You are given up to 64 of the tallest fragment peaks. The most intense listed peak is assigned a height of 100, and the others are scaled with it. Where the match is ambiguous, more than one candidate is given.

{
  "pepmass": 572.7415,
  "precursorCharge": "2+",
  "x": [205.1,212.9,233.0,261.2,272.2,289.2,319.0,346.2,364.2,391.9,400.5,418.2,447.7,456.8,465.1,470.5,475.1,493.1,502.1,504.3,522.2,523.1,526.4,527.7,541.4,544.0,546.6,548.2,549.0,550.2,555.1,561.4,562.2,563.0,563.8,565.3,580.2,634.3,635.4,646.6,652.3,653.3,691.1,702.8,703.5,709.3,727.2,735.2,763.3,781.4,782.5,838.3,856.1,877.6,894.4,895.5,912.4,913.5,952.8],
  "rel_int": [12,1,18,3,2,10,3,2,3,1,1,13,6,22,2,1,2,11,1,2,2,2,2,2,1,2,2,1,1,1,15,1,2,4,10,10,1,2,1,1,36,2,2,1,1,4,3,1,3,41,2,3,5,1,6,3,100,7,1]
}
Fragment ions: 912.4 y7; 781.4 y6; 652.3 y5; 456.8 y7^2+; 233.0 b2; 418.2 y3; 205.1 a2; 493.1 b4; 565.3 y4; 563.8 prec-H2O^2+; 289.2 y2; 913.5 y7 M+1; 447.7 y7-H2O^2+; 894.4 y7-H2O; 709.3 b6-H2O; 895.5 y7-H2O M+1; 763.3 y6-H2O; 838.3 b7-H2O; 727.2 b6; 364.2 b3; 782.5 y6 M+1; 272.2 y2-NH3; 522.2 y8^2+; 475.1 b4-H2O; 653.3 y5 M+1
Peptide matches:
  TMMESFENR | almost certain
Error: -0.4 ppm | Matched intensity: 82% | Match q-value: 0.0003 | Taxon: Oryza sativa

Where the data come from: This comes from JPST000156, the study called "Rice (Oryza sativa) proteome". In terms of species, the sample is from Oryza sativa. Conditions of this sample: material: undifferentiated cultured cells; extract: tryptic digest. Digest: trypsin. Instrument: LTQ Orbitrap. Low-resolution MS/MS; allow 0.5 m/z on fragment masses.